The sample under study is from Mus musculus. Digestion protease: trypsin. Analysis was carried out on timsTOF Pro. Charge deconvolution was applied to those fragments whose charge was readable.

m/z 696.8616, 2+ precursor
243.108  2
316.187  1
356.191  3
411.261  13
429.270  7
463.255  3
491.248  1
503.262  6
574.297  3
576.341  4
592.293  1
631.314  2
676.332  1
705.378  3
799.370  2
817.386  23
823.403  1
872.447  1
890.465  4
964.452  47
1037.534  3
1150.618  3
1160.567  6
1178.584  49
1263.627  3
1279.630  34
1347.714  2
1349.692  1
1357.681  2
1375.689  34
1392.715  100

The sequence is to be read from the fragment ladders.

Neutral mass 1391.709 Da (precursor m/z 696.8616, 2+).

From a start of water plus a proton (19.018), the y ions read from the C-terminal end:
y2 243.108: +224.090 = maybe H + S; order not shown
y3 356.191: +113.083 = L/I
y4 503.262: +147.071 = F
y5 574.297: +71.035 = A
y7 817.386: +243.089 = maybe D + Q, or E + N, or G + W; order not shown
y8 964.452: +147.066 = F
y? 1178.584: +214.132 = maybe L/I + T; order not shown
y? 1279.630: +101.046 = T
Delta (MH+ - last y): 113.09 = L/I

For the b series, read from the N-terminus and start from a proton (1.007):
b? 429.270: +428.263 = a stretch of undetermined residues
b? 576.341: +147.071 = F
b? 705.378: +129.037 = E
b? 890.465: +185.087 = maybe A + N, or G + Q; order not shown
b? 1037.534: +147.069 = F
b? 1150.618: +113.084 = L/I
(MH+ - H2O) less the final b ion: 224.09 = maybe H + S; order not shown

Joining the ladders at b 705.378 and y 574.297: 114.05 = N

These singly charged ions give only part of the sequence: LT[214.132]FENAFL[224.090]. I and L are not distinguished.

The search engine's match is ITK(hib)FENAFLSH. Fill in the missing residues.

214.132 Da is K(hib), whose residues add up to 214.132.
224.090 Da is SH, whose residues add up to 224.091.
Peptide mass: 1391.709 Da (calculated).

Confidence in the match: fairly confident, 90%
Fragment annotation:
mz,ion
243.11,y2
316.19,internal TK(hib)
356.19,y3
411.26,b3-H2O
429.27,b3
463.26,internal TK(hib)F
491.25,internal K(hib)FE
503.26,y4
574.30,y5
576.34,b4
592.29,internal TK(hib)FE
631.31,y10-H2O++
705.38,b5
799.37,y7-H2O
817.39,y7
872.45,b7-H2O
890.47,b7
964.45,y8
1037.53,b8
1150.62,b9
1160.57,y9-H2O
1178.58,y9
1279.63,y10
1392.72,p